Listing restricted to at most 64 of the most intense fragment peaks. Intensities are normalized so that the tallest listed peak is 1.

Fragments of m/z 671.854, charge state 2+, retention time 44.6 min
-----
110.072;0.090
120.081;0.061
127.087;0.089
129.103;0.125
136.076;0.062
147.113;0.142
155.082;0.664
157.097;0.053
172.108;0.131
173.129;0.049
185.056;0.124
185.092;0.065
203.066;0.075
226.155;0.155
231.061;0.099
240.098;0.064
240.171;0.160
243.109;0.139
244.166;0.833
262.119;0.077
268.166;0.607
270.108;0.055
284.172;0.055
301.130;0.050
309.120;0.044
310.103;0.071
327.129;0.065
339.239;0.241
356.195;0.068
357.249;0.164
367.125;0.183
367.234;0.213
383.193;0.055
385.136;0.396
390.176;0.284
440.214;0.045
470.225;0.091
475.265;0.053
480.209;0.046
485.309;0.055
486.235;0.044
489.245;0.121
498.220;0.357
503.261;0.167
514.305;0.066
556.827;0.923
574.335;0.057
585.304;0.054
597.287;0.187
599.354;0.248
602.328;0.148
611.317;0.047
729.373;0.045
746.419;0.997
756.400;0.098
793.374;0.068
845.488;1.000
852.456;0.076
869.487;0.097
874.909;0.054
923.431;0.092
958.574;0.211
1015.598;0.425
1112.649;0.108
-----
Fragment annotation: y1 = 147.113; y2 = 244.166; y3 = 357.249; y4 = 485.309; y5 = 599.354; y6 = 746.419; y7 = 845.488; y8 = 958.574; y9 = 1015.598; y10 = 1112.649; y10++ = 556.827; b2 = 231.061; b4 = 385.136; b5 = 498.220; b6 = 597.287; y1-H2O = 129.103; y2-H2O = 226.155; y3-H2O = 339.239; b3-H2O = 310.103; b4-H2O = 367.125; b5-H2O = 480.209; a2 = 203.066; a5 = 470.225; int. PG-CO = 127.087; int. PG = 155.082; int. NQ = 243.109; int. FN = 262.119; int. PGL = 268.166; int. DPG = 270.108; int. NQL = 356.195; int. PGLV = 367.234; int. DPGL = 383.193; int. FNQ = 390.176; int. VFNQ = 489.245; int. FNQL = 503.261; int. PGLVF = 514.305; imm(F) = 120.081
Putative peptide: DDPGLVFNQLPK, confident
Elemental formula: C61H95N15O19 | Calculated monoisotopic mass: 1341.6929 Da | Source protein: Oxidative stress-induced growth inhibitor 1 (OSGIN1, Q9UJX0) | Location: 320-331 | Taxon: Homo sapiens

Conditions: The material is from Homo sapiens. Precursor fragmentation: HCD.